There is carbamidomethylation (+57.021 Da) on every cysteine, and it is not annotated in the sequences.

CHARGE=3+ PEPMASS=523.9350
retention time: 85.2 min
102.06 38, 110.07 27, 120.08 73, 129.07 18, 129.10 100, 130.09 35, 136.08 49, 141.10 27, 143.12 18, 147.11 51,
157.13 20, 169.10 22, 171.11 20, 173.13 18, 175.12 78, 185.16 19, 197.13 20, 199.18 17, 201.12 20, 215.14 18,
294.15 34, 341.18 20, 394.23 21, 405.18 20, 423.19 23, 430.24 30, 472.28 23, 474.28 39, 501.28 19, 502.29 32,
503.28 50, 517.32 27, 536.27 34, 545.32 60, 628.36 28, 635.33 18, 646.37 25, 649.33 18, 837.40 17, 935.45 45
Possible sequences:
1. RLGFATSSDVIEM(ox)K (0.99)
Modifications: oxidation on M13; Chemical formula: C67H112N18O23S; Intensity explained: 54%; Bond coverage: 9 of 13; From protein: Exosome RNA helicase MTR4 (MTREX, P42285); Measured neutral mass: 1568.783 Da
Fragment assignments: 147.11 = y1 +K; 294.15 = y2 +M(ox); 423.19 = y3 +E; 536.27 = y4 +I; 635.33 = y5 +V; 837.40 = y7 +SD; 474.28 = b4; 545.32 = b5 +A; 646.37 = b6 +T; 935.45 = b9 +SSD; 129.10 = y1-H2O; 130.09 = y1-NH3; 405.18 = y3-H2O; 472.28 = y4-CH4SO; 628.36 = b6-H2O; 517.32 = a5; 102.06 = imm. E; 120.08 = imm. F

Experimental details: The sample analysed here came from Homo sapiens. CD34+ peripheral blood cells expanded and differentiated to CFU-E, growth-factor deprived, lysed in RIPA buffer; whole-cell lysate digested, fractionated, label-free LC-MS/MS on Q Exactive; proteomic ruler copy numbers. The sample: strain: primary erythroid progenitor (CFU-E) cells; material: whole cell lysate; clinical group: healthy donor; treatment: unstimulated, growth factor deprived; method: label-free LC-MS/MS, Q Exactive. Proteins were digested with trypsin. MS/MS fragmentation: HCD.